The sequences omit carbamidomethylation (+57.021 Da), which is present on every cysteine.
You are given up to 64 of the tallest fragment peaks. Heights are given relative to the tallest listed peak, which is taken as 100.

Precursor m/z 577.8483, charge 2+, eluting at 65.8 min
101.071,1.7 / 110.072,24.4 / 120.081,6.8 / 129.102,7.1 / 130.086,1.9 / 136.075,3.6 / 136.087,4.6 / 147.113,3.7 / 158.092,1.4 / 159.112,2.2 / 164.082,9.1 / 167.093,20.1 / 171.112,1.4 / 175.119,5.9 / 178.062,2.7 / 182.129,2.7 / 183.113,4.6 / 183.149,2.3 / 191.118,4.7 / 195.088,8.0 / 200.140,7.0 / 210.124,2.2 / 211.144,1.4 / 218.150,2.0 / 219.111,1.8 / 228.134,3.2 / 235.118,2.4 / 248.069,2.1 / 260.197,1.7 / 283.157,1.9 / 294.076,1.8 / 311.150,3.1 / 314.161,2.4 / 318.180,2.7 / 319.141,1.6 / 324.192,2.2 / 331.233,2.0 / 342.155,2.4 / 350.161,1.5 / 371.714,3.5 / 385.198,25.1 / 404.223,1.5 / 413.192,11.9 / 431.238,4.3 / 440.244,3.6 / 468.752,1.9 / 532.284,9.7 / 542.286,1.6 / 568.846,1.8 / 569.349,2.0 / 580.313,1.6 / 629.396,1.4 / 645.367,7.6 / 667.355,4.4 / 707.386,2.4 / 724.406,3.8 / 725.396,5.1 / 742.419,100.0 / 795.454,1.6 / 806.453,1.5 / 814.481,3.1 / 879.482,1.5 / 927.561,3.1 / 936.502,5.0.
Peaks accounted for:
a1	101.071
y1-H2O	129.102
y1-NH3	130.086
y1	147.113
a2	200.140
b2-H2O	210.124
y2	218.150
b2	228.134
b3-NH3	324.192
y3	331.233
p-H2O++	568.846
p-H2O++ iso1	569.349
b6-NH3	580.313
y6	629.396
b7-H2O	707.386
b7	725.396
b8-H2O	806.453
y8	814.481
y9	927.561
Candidate sequences: {"QVLANAQVLAK": 0.90}
Calculated monoisotopic mass: 1153.6819 Da | Backbone bonds with an ion: 7 of 10 | From protein: Serine hydroxymethyltransferase (DPMN_026357, A0A9D4RE75) | Observed mass: 1153.682 Da | Order not fixed by the main ion series: Q1-V2, A4-N5, A6-Q7

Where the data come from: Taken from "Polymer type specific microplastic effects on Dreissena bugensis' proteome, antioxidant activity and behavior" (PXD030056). Taxonomy: Dreissena rostriformis bugensis. Conditions of this sample: material: digestive gland. The protease here was trypsin. Tandem mass spectra were obtained on Q Exactive HF-X.